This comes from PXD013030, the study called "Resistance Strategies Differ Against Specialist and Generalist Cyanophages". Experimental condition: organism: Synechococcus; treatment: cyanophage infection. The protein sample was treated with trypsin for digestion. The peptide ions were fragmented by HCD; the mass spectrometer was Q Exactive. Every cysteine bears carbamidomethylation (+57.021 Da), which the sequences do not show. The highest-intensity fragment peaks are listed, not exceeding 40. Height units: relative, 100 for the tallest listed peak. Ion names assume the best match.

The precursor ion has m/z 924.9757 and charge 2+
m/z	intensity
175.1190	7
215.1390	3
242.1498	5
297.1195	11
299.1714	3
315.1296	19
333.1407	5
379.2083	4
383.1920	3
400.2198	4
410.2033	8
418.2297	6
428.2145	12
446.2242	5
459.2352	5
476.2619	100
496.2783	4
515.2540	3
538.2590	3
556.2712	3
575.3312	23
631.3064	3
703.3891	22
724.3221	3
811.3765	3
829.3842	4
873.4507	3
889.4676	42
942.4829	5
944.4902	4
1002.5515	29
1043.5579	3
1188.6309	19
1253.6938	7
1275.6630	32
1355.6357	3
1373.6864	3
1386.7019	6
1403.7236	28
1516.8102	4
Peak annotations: 175.1190 y1+; 379.2083 y3+; 476.2619 y4+; 575.3312 y5+; 703.3891 y6+; 889.4676 y7+; 1002.5515 y8+; 1188.6309 y9+; 1275.6630 y10+; 1403.7236 y11+; 1516.8102 y12+; 333.1407 b4+; 446.2242 b5+; 1373.6864 b12+; 459.2352 y4-NH3+; 1386.7019 y11-NH3+; 315.1296 b4-H2O+; 428.2145 b5-H2O+; 556.2712 b6-H2O+; 829.3842 b8-H2O+; 418.2297 a5+; 215.1390 int. TI; 242.1498 int. IQ
Leading candidate: GSSTIQSWLWQVPGFR
Est. probability: 0.99
PTMs: none; Elemental formula: C86H125N23O23; Calculated monoisotopic mass: 1847.9319 Da; Precursor mass error: +2.7 ppm; Intensity explained: 84%